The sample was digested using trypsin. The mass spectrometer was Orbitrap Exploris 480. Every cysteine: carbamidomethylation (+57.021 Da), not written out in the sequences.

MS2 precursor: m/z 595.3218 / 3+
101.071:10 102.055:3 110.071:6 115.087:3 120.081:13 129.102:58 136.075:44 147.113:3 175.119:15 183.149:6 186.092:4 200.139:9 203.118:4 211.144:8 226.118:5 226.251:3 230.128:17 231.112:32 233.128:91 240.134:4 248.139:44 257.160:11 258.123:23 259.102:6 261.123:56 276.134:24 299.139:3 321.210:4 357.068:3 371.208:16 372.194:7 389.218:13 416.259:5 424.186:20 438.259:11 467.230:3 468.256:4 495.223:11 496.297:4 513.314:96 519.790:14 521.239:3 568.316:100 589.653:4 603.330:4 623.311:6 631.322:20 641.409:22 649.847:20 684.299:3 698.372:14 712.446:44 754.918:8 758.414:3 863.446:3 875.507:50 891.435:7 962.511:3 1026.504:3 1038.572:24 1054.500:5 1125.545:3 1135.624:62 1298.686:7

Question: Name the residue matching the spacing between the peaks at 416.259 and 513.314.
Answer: The match is proline (P): gap 97.055, residue mass 97.053.

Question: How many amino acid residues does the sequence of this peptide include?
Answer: Residue count: 15.

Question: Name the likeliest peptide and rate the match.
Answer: QFLPYPYYAKPAAVR (firm)

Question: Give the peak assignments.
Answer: y10 2+ at 568.316, y5 at 513.314, internal PY-CO at 233.128, y10 at 1135.624, internal PY at 261.123, y8 at 875.507, y7 at 712.446, a2 at 248.139, imm(Y) at 136.075, b2 at 276.134, y9 at 1038.572, b2-H2O at 258.123, y6 at 641.409, internal YPY at 424.186, y11 2+ at 649.847, b5-H2O at 631.322, b3-H2O at 371.208, y1 at 175.119, y12 2+ at 698.372, y9 2+ at 519.790, imm(F) at 120.081, b3 at 389.218, internal PYYA at 495.223, y5 2+ at 257.160, y8 2+ at 438.259, a1 at 101.071, internal AK at 200.139, internal LP at 211.144, y13 2+ at 754.918, b3-NH3 at 372.194, b7-H2O at 891.435, y11 at 1298.686, internal LP-CO at 183.149, b8-H2O at 1054.500, y4 at 416.259, y6 2+ at 321.210, b4-H2O at 468.256, internal PAA at 240.134, b9-H2O at 1125.545, internal PYPYY at 684.299, internal PYPY at 521.239

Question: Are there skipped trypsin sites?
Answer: It has none.

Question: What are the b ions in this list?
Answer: b2 and b3.

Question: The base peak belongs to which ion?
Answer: At m/z 568.316: y10 2+, corresponding to the last 10 residues (PYYAKPAAVR), charge 2+.

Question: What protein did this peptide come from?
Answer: Kappa-casein (CSN3, P02668, Bos taurus), residues 75 to 89.